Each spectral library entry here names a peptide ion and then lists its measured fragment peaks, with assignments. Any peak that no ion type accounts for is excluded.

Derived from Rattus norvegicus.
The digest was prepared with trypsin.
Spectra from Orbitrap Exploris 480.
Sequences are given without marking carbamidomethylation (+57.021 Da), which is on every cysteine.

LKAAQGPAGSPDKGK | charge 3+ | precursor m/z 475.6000
129.1022 100 y1-H2O
147.1129 20 y1
204.1344 24 y2
226.1180 6 int(GPA)
271.1406 5 int(AAQ)
332.2295 7 y3
341.1818 7 int(PDK)
544.3088 23 y5
569.3403 13 b6
688.3624 15 y7
759.3986 9 y8
856.4518 5 y9
913.4720 7 y10
1183.5973 6 y13
Match probability: 0.99

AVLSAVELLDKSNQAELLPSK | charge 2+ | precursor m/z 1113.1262
129.1023 14 y1-H2O
143.1178 5 a2
147.1129 12 y1
171.1128 13 b2
234.1451 14 y2
284.1968 10 b3
331.1977 100 y3
371.2293 7 b4
424.2550 15 b5-H2O
442.2654 11 b5
444.2817 18 y4
541.3355 9 b6
670.3775 16 b7
734.9035 6 b14^2+
783.4622 13 b8
896.5453 6 b9
1086.5828 9 y10
1104.6124 6 prec-NH3^2+
1214.6733 9 y11
1329.7023 13 y12
1442.7861 13 y13
1555.8719 8 y14
1668.8802 6 b16
1684.9152 9 y15
1895.0648 7 b18
Match probability: 0.99